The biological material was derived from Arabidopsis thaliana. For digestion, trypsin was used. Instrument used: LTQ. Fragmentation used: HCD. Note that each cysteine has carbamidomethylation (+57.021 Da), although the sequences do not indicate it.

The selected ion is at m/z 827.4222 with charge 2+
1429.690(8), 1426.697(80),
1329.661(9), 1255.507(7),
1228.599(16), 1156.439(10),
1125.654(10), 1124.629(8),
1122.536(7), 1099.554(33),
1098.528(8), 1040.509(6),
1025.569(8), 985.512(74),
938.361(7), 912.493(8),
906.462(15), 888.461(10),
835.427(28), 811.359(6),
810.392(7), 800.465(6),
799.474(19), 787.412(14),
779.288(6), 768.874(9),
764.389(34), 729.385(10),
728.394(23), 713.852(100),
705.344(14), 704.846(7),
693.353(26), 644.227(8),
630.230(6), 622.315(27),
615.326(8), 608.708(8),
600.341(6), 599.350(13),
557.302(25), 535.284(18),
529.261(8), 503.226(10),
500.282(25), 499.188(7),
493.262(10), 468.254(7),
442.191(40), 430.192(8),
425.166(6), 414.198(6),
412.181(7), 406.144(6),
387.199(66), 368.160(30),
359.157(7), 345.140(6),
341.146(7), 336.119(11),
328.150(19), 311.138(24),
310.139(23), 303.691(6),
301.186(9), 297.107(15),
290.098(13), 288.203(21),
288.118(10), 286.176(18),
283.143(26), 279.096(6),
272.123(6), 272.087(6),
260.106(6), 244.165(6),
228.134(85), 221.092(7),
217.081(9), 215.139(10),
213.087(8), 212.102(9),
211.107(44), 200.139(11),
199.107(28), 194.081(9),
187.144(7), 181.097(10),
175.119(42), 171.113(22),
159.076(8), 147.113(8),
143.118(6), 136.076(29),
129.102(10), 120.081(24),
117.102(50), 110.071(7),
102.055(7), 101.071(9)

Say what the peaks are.
y1 175.119; y3 387.199; y4 500.282; y5 599.350; y7 787.412; y8 888.461; y9 985.512; y9²⁺ 493.262; y10 1099.554; y11 1228.599; y13 1426.697; y13²⁺ 713.852; b2 228.134; y13-H2O²⁺ 704.846; y13-NH3²⁺ 705.344; y14-H2O²⁺ 768.874; b2-NH3 211.107; a2 200.139; internal-PTE-H2O 310.139; internal-PTE 328.150; internal-ENP 341.146; internal-TEN 345.140; internal-PTEN 442.191; immonium Q 101.071; immonium E 102.055

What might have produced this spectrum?
VQPTENPTGMVLPDR, 0.90

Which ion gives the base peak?
The ion y13²⁺ gives the peak at m/z 713.852; it corresponds to the last 13 residues (PTENPTGMVLPDR), charge 2+.